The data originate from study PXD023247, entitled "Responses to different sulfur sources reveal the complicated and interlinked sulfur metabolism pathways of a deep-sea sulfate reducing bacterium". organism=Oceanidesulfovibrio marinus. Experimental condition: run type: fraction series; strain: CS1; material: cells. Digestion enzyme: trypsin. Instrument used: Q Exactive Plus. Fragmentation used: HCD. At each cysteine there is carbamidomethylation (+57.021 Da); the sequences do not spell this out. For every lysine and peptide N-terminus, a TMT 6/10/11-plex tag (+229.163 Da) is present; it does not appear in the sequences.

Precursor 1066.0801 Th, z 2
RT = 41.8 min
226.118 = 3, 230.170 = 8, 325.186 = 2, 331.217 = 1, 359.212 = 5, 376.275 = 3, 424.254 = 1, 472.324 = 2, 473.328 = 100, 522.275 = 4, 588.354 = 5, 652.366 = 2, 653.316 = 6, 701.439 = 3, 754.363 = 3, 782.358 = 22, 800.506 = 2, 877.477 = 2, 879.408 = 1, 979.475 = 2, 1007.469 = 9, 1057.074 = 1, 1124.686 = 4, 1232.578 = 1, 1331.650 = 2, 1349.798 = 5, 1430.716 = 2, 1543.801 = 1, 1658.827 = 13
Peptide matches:
#1 EYMEPQPQVVLDPK (prob. 0.99)
Mods: only the fixed ones
Calculated mass: 2130.1437 Da
Intensity explained: 98%
Cleavages seen: 12 of 13
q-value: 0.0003
Order taken from the database: P7-Q8
Peaks accounted for: 226.118: internal PQ, 230.170: tag ion, 325.186: internal PQV, 331.217: a1, 359.212: b1, 376.275: y1, 424.254: internal PQVV, 473.328: y2, 522.275: b2, 588.354: y3, 652.366: internal PQVVLD, 653.316: b3, 701.439: y4, 754.363: a4, 782.358: b4, 800.506: y5, 879.408: b5, 979.475: a6, 1007.469: b6, 1057.074: parent-H2O^2, 1124.686: y8, 1232.578: b8, 1331.650: b9, 1349.798: y10, 1430.716: b10, 1543.801: b11, 1658.827: b12